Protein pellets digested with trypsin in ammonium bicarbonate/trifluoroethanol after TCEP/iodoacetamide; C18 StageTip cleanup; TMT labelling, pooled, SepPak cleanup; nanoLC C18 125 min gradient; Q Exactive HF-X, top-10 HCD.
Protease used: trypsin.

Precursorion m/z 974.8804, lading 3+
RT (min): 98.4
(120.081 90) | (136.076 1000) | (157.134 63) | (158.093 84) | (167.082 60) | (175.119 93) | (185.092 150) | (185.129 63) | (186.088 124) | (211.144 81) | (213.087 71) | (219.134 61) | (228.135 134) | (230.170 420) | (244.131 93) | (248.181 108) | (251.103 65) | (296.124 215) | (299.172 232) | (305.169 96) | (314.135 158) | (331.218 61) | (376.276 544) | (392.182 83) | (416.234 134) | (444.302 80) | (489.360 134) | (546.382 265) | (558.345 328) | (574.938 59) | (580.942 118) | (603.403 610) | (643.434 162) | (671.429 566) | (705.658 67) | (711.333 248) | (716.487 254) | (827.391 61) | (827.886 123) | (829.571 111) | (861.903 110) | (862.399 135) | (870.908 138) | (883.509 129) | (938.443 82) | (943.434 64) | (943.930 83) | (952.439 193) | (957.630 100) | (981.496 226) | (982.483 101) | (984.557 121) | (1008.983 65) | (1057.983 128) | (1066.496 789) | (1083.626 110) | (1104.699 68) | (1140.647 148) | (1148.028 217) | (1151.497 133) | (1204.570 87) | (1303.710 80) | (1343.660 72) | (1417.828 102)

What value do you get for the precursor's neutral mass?
2921.619 Da. Working: subtract the proton mass 1.00728 from the m/z, then multiply by 3.

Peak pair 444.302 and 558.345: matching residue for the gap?
Peak-to-peak difference 114.043; matches asparagine (N), residue mass 114.043.

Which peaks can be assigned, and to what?
136.076: immonium Y, 603.403: y4, 671.429: b4, 376.276: y1, 230.170: intact tag, 558.345: b3, 546.382: y3, 716.487: y5, 296.124: internal-PDT-H2O, 643.434: a4, 314.135: internal-PDT, 185.092: internal-PS, 1140.647: b9, 228.135: internal-IN, 489.360: y2, 883.509: b6, 984.557: b7, 829.571: y6, 1083.626: b8, 1417.828: y12, 957.630: y8, 120.081: immonium F, 211.144: internal-IP, 444.302: b2, 1303.710: b10, 213.087: internal-PD, 1104.699: y9, 185.129: internal-AL, 157.134: internal-AL-CO, 331.218: b1, 167.082: internal-PS-H2O

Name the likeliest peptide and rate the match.
(+229.16)-TINIPDTVGYTTPSEFGALIGGIK(+229.16)
ID confidence: 99%

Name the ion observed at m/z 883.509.
The annotation at m/z 883.509 is b6, which stands for the first 6 residues (TINIPD), charge 1+.

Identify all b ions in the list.
b1, b2, b3, b4, b6, b7, b8, b9 and b10.

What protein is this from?
2-isopropylmalate synthase (leuA, Q31NC9), residues 173 to 196 (not unique: other genes encoding it, 1).